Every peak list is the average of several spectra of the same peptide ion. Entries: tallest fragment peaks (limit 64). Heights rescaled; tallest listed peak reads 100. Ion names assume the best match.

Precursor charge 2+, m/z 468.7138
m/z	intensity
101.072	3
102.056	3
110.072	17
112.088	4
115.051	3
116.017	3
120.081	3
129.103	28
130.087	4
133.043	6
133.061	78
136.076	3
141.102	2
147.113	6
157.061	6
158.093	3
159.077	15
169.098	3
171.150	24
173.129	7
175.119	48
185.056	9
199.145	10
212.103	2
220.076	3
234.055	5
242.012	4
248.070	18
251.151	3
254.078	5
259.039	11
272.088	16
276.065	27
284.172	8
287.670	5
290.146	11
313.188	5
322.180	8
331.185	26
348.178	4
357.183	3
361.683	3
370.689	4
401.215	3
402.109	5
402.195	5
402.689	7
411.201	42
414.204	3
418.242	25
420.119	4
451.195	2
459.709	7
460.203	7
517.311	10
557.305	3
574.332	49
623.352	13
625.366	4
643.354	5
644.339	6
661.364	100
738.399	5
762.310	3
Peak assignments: 175.12 -> y1 | 290.15 -> y2 | 418.24 -> y3 | 517.31 -> y4 | 574.33 -> y5 | 287.67 -> y5(2+) | 661.36 -> y6 | 331.19 -> y6(2+) | 411.20 -> y7(2+) | 276.07 -> b2 | 420.12 -> b4 | 762.31 -> b7 | 158.09 -> y1-NH3 | 401.22 -> y3-NH3 | 557.31 -> y5-NH3 | 643.35 -> y6-H2O | 644.34 -> y6-NH3 | 322.18 -> y6-H2O(2+) | 402.20 -> y7-H2O(2+) | 402.69 -> y7-NH3(2+) | 402.11 -> b4-H2O | 248.07 -> a2 | 459.71 -> p-H2O(2+) | 460.20 -> p-NH3(2+) | 112.09 -> Imm-R-NH3 | 133.04 -> Imm-C(cam)
Peptide call: DC(cam)SGVKDR (prob. 99%)
PTMs: carbamidomethylation on C2
Intensity explained: 57%
Bonds covered: 7 of 7
Protein match: Small ribosomal subunit protein uS12 (rpsL, P0A7S3)
Location: 103-110
Species: Escherichia coli
Order taken from the database: none

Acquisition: Taxonomy: Escherichia coli. The technique used to fragment the peptides was HCD.